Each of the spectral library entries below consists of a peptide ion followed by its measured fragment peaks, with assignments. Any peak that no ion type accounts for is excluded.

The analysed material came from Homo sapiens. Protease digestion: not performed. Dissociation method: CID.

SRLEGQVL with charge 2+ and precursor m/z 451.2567
132.102	5	y1
186.087	1	int GQ
227.113	1	b2-NH3
231.170	20	y2
244.140	3	b2
285.155	3	int GQV
336.177	2	b6++
357.224	2	b3
376.705	33	b7-H2O++
377.198	24	b7-NH3++
385.711	100	b7++
399.225	1	y4-NH3
416.250	6	y4
486.266	14	b4
527.282	1	y5-H2O
543.287	3	b5
545.288	2	y5
658.376	5	y6
671.346	51	b6
752.401	2	b7-H2O
753.389	5	b7-NH3
770.414	96	b7
Reliability: high